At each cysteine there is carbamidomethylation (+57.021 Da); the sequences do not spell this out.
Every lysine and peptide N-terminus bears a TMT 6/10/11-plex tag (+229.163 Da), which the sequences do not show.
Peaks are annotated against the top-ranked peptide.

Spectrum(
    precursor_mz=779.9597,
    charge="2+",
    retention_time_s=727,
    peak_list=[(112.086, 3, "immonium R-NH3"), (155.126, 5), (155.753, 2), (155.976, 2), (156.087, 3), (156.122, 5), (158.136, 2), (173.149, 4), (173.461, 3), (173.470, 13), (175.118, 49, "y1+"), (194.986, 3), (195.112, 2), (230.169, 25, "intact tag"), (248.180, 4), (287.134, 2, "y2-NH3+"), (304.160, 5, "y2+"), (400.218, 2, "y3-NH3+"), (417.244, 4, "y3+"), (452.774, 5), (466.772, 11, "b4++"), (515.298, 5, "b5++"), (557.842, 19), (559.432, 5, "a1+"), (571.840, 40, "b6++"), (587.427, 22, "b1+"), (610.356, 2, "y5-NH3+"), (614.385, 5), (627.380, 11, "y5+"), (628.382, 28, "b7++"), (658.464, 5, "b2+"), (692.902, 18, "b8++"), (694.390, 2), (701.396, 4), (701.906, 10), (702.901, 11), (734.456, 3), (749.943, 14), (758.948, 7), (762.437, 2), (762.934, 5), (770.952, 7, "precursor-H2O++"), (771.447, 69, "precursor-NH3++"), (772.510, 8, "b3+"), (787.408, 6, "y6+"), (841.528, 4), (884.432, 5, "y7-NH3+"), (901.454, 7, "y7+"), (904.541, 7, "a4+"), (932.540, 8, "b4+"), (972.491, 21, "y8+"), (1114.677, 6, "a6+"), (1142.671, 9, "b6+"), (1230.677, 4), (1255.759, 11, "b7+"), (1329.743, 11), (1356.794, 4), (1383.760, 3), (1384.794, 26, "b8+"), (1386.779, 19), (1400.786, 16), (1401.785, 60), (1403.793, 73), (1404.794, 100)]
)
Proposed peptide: KANCPIIER
Certainty: very strong
Molecular formula: C62[13C]8H121N17[15N]2O18S
Precursor error: -1.2 ppm
Matched intensity: 50%
Source protein: 40S ribosomal protein s5-like protein (CTHT_0015350, G0S1Z0)
Organism: Chaetomium thermophilum
Measured neutral mass: 1557.905 Da
Order not shown by the fragments: none

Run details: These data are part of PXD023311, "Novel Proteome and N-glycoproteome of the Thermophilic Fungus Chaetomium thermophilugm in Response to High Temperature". The material is from Thermochaetoides thermophila. Digestion protease: trypsin. MS/MS on Q Exactive Plus, fragmentation by HCD.